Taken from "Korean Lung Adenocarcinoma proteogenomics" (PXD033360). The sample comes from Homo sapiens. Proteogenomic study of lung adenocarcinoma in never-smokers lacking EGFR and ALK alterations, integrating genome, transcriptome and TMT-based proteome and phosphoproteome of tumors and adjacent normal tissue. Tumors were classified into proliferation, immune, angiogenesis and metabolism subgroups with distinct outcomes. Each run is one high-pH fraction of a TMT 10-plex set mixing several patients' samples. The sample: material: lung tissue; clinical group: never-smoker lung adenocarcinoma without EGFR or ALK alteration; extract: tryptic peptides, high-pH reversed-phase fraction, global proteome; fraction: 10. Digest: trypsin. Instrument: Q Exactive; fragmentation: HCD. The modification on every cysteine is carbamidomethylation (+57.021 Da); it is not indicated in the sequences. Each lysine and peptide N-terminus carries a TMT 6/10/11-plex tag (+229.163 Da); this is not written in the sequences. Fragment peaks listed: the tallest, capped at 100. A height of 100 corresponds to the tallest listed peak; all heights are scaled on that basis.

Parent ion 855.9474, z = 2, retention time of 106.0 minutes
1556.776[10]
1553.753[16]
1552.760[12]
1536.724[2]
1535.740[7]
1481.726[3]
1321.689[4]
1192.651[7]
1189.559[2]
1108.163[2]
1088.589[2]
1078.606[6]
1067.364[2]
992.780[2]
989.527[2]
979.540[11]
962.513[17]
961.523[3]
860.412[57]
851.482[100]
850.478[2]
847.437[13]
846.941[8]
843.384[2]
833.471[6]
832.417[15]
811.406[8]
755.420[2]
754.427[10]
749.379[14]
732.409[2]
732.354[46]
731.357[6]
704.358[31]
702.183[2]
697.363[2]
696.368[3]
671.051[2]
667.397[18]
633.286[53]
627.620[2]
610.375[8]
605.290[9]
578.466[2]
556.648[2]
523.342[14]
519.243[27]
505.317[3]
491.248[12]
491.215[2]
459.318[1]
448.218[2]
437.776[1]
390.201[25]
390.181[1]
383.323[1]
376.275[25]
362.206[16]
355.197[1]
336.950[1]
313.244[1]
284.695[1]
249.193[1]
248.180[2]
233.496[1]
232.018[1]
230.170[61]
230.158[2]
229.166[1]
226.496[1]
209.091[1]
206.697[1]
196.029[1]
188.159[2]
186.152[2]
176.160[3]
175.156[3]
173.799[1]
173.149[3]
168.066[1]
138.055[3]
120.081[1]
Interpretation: CENVQPSGSFK
Confidence in the match: very strong
Molecular formula: C68[13C]8H121N17[15N]2O23S; Monoisotopic mass: 1709.8813 Da; Mass error: -0.6 ppm
Marked peaks: 376.275 is y1, 523.342 is y2, 610.375 is y3, 667.397 is y4, 754.427 is y5, 851.482 is y6, 979.540 is y7, 1078.606 is y8, 1192.651 is y9, 1321.689 is y10, 390.201 is b1, 519.243 is b2, 633.286 is b3, 732.354 is b4, 860.412 is b5, 833.471 is y6-18, 961.523 is y7-18, 962.513 is y7-17, 843.384 is b5-17, 362.206 is a1, 491.248 is a2, 605.290 is a3, 704.358 is a4, 832.417 is a5, 846.941 is precursor-18^2+, 847.437 is precursor-17^2+, 120.081 is immonium F, 230.170 is tag ion